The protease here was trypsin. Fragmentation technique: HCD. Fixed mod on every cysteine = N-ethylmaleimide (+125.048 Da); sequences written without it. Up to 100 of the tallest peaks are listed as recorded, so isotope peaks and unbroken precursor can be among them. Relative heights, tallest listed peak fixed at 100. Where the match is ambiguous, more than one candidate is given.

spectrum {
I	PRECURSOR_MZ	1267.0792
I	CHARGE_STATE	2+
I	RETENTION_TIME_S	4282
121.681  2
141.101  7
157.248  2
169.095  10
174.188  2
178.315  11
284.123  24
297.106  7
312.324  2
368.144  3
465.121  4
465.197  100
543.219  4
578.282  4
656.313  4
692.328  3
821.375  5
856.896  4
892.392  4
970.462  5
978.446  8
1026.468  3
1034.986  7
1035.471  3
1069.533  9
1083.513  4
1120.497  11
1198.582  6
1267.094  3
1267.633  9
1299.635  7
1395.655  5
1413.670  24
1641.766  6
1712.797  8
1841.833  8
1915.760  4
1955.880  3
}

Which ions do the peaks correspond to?
297.106 [y2 +DY] | 368.144 [y3 +A] | 465.197 [y4 +P] | 578.282 [y5 +L] | 692.328 [y7 +GG] | 821.375 [y8 +E] | 892.392 [y9 +A] | 1120.497 [y11 +PM] | 970.462 [b8] | 1069.533 [b9 +V] | 1198.582 [b10 +E] | 1299.635 [b11 +T] | 1413.670 [b12 +N] | 1641.766 [b14 +PM] | 1712.797 [b15 +A] | 856.896 [b15(2+)] | 1841.833 [b16 +E] | 1955.880 [b18 +GG] | 978.446 [b18(2+)] | 1034.986 [b19(2+) +L] | 1083.513 [b20(2+) +P] | 1395.655 [b12-18] | 1026.468 [b19-17(2+)] | 141.101 [int PA-28] | 169.095 [int PA] | 284.123 [int PAD] | 543.219 [int PMAEGG]

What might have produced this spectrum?
YEGIQLEHVETNPMAEGGLPADY
Estimated confidence: 99%
Alternatives: none close